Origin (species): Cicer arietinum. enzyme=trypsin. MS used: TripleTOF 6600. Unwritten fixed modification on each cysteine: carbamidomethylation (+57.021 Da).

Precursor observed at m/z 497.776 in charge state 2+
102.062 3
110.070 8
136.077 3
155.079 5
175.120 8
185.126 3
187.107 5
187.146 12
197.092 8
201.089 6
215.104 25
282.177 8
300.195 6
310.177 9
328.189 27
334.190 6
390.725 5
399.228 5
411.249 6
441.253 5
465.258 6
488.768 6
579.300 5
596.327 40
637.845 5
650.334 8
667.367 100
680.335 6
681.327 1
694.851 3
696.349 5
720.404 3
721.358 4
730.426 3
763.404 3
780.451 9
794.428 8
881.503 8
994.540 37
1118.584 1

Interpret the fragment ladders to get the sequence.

From precursor m/z 497.776 and charge 2+, the neutral mass comes to 993.537 Da.

y fragments, read from the C-terminus, starting with one water and one proton (19.018):
y1 175.120: +156.102 = R
y3 411.249: +236.129 = a gap (could be H + V, in either order)
y5 596.327: +185.078 = a gap (could be A + N, or G + Q, in either order)
y6 667.367: +71.040 = A
y7 780.451: +113.084 = L/I
y8 881.503: +101.052 = T
What is left from the last y ion to MH+: 113.04 = A with the terminal +42.01

b ladder as read from the N-terminus, with a proton (1.007) as the base:
b2 215.104: +214.097 = a gap (could be D + V, in either order)
b3 328.189: +113.085 = L/I
b4 399.228: +71.039 = A
b ion 721.358: +322.130 = a gap, not read here
From the last b ion to the whole peptide (MH+ - H2O): 255.18 = a gap (could be R + V, in either order)

Across the two ladders, b 721.358 to the complement of y 411.249: 137.05 = H
Across the two ladders, b 721.358 to the complement of y 175.120: 99.07 = V

Sequence with mass gaps: [Acetyl]-ATLA[185.078 Da]HVR. Mass does not tell L from I, so L stands for either.

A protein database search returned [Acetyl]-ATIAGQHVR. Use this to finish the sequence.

185.078 Da is GQ, whose residues add up to 185.080.
Total: 993.536 Da calculated, 993.537 Da from the precursor.

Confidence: confident
What each peak is:
ion	m/z
y1	175.12
y3	411.25
y5	596.33
y6	667.37
y6²⁺	334.19
y7	780.45
y7²⁺	390.73
y8	881.50
y8²⁺	441.25
b2	215.10
b3	328.19
b4	399.23
b7	721.36
y5-NH3	579.30
y6-NH3	650.33
b2-H2O	197.09
b3-H2O	310.18
a2	187.11
a3	300.20
precursor-H2O²⁺	488.77
immonium H	110.07